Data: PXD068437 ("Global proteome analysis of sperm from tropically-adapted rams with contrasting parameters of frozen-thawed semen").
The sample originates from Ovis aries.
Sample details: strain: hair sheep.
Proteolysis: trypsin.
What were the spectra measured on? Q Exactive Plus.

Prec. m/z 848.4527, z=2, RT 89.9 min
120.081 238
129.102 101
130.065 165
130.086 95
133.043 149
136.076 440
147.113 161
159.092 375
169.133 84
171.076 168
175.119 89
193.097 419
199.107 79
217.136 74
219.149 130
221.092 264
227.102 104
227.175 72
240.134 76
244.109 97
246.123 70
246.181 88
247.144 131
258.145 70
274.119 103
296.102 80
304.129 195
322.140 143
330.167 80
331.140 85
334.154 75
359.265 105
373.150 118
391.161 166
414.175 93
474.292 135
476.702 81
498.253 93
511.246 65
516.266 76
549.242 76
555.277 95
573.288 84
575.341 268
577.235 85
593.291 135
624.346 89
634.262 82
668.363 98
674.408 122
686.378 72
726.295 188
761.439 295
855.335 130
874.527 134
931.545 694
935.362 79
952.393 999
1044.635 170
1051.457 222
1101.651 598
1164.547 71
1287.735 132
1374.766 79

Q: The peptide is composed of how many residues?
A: It has 16 residues.

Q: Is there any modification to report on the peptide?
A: No.

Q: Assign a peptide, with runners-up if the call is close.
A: GYTSWGIGLSVTDLVK
Confidence in the match: near certain, 99%

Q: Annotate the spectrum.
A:
* 129.102 = y1-H2O
* 130.086 = y1-NH3
* 136.076 = imm(Y)
* 147.113 = y1
* 159.092 = imm(W)
* 193.097 = a2
* 221.092 = b2
* 240.134 = internal-GLS-H2O
* 244.109 = internal-WG
* 246.123 = internal-SW-CO
* 246.181 = y2
* 258.145 = internal-GLS
* 274.119 = internal-SW
* 304.129 = b3-H2O
* 322.140 = b3
* 330.167 = internal-TDL
* 331.140 = internal-SWG
* 359.265 = y3
* 391.161 = b4-H2O
* 474.292 = y4
* 575.341 = y5
* 577.235 = b5-H2O
* 634.262 = b6-H2O
* 674.408 = y6
* 761.439 = y7
* 874.527 = y8
* 931.545 = y9
* 1044.635 = y10
* 1101.651 = y11
* 1287.735 = y12
* 1374.766 = y13
Looks chimeric with: VFYPELGNIGC[+57.0215]MIVPEC[+57.0215]NNYR/3 at m/z 849.06, with y1 175.119, b2 247.144, y5 726.295, y6 855.335, y7 952.393, y8 1051.457, y9 1164.547